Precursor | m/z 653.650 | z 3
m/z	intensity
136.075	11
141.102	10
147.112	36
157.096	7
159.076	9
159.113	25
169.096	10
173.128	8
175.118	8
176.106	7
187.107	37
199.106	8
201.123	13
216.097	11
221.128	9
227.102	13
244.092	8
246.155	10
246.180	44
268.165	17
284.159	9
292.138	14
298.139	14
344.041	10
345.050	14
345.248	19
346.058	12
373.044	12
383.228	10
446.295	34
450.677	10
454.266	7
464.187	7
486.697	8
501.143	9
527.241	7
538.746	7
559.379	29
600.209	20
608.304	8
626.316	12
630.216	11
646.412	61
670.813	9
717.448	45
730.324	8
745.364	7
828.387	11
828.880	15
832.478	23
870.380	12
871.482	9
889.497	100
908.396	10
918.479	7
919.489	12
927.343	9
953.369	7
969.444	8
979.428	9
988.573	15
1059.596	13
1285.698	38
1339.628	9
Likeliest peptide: VSVPTHPEAVGDASLTVVK + an iron(III) ion in place of three protons (+52.911 Da) (site open)
Match confidence: 90%
Not ruled out: none found
Organism: Homo sapiens | Neutral mass: 1957.928 Da
Interpreted peaks:
147.112 → y1
157.096 → internal VG
159.076 → internal AS
159.113 → a2
169.096 → b2-H2O
173.128 → y3^2
187.107 → b2
199.106 → internal PT
201.123 → internal SL
244.092 → internal GDA
246.180 → y2
268.165 → b3-H2O
284.159 → internal SVP
345.248 → y3
383.228 → b4
446.295 → y4
450.677 → b8^2
559.379 → y5
646.412 → y6
717.448 → y7
828.387 → y16-H2O^2
828.880 → y16-NH3^2
832.478 → y8
871.482 → y9-H2O
889.497 → y9
953.369 → b9-H2O
988.573 → y10
1059.596 → y11

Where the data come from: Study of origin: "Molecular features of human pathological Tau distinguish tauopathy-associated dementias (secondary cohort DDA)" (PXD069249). Sample species: Homo sapiens. The sample: material: brain tissue, Brodmann area 39; extract: sarkosyl-insoluble fraction; clinical group: progressive supranuclear palsy. For digestion, trypsin was used. MS instrument: Q Exactive HF | fragmentation: HCD.